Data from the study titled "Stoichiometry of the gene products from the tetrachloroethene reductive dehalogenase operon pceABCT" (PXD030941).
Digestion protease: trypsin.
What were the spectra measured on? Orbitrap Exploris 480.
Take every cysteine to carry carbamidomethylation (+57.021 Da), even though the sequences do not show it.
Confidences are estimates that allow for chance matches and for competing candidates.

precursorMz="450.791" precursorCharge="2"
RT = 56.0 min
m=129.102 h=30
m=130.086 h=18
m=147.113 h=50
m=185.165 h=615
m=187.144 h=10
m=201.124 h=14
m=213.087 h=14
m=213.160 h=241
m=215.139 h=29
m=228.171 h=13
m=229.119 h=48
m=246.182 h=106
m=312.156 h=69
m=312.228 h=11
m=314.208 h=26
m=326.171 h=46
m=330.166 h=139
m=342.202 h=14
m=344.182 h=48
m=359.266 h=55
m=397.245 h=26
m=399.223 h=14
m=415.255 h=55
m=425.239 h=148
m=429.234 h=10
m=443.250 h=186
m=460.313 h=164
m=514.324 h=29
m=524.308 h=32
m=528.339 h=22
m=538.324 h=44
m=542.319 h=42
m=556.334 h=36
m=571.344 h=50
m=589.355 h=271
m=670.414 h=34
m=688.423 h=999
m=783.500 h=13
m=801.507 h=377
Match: VLVETLVK
Certainty: almost certain
Not ruled out: nothing close
Modified residues: none
Chemical formula: C42H77N9O12
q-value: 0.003
Residues the ladder does not order: none
Peaks accounted for: y6 at 688.423 | a2 at 185.165 | y7 at 801.507 | y5 at 589.355 | b2 at 213.160 | int LVET at 443.250 | y4 at 460.313 | int VET at 330.166 | y2 at 246.182 | int VET-H2O at 312.156 | y3 at 359.266 | y1 at 147.113 | y5-H2O at 571.344 | int VE at 229.119 | int ETL at 344.182 | int ETL-H2O at 326.171 | b5 at 542.319 | y6-H2O at 670.414 | b5-H2O at 524.308 | y1-H2O at 129.102 | int TL at 215.139 | a5 at 514.324 | int TLV at 314.208 | y1-NH3 at 130.086 | int VE-CO at 201.124 | int LVE at 342.202 | y2-H2O at 228.171 | y7-H2O at 783.500 | b3 at 312.228 | int TL-CO at 187.144